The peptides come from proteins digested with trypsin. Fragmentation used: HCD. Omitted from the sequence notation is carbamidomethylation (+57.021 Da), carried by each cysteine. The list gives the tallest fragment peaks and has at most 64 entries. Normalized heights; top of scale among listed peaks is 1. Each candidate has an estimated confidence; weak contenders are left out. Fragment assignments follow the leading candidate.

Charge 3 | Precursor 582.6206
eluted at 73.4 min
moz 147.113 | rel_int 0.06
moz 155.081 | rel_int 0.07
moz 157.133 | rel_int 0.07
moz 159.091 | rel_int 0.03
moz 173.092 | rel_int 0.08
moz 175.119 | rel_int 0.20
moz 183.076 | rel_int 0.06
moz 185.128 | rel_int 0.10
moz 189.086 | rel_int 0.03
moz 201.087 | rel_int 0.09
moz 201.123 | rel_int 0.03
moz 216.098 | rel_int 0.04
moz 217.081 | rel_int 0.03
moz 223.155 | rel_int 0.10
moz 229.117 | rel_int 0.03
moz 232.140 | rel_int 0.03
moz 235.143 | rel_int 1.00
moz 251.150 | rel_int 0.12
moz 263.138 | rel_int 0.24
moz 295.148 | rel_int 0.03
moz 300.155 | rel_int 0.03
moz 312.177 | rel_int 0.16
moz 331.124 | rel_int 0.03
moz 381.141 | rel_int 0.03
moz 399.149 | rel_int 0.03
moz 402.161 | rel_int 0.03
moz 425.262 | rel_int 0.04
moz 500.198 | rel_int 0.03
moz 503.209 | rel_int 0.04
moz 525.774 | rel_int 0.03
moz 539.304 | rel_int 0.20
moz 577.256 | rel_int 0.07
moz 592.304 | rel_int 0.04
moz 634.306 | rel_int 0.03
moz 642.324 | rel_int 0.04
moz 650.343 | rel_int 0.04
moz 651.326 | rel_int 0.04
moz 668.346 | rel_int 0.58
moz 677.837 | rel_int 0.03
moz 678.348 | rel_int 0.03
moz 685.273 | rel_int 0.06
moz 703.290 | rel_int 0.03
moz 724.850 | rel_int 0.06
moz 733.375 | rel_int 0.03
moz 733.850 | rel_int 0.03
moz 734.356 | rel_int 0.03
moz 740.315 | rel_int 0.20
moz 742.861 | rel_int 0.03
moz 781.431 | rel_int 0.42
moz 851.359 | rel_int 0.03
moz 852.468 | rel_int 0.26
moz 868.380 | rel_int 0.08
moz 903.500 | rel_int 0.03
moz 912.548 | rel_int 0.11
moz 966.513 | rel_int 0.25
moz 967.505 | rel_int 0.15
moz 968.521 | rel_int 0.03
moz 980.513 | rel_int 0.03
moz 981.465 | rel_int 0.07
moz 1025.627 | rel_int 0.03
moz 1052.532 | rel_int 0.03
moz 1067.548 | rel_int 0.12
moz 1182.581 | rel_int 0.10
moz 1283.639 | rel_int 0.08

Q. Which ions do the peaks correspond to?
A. y1 +R at 175.119, y2 +H at 312.177, y3 +L at 425.262, y4 +N at 539.304, y5 +E at 668.346, y6 +I at 781.431, y7 +A at 852.468, y8 +N at 966.513, y9 +T at 1067.548, y10 +D at 1182.581, y11 +T at 1283.639, y11^2+ at 642.324, y12^2+ +A at 677.837, b2 +YV at 263.138, y2-17 at 295.148, y5-18 at 650.343, y5-17 at 651.326, y9-17^2+ at 525.774, y13-17^2+ at 733.850, a2 at 235.143, internal AT-18 at 155.081, internal AI-28 at 157.133, internal AT at 173.092, internal EA-18 at 183.076, internal AI at 185.128, internal TD-28 at 189.086, internal EA at 201.087, internal VE-28 at 201.123, internal TN at 216.098, internal TD at 217.081, internal LH-28 at 223.155, internal VE at 229.117, internal LH at 251.150, internal VEA at 300.155, internal DTN at 331.124, internal DTNA at 402.161, y13-17^2+ isotope at 734.356

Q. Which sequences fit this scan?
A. YVEATDTNAIENLHR
ID confidence: 0.99
Other contenders: -

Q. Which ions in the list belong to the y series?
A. y1, y2, y3, y4, y5, y6, y7, y8, y9, y10, y11 and y12.

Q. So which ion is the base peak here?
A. m/z 235.143 corresponds to a2, i.e. the first 2 residues (YV), charge 1+, minus CO.

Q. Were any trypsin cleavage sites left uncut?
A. None were missed.

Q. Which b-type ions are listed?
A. b2.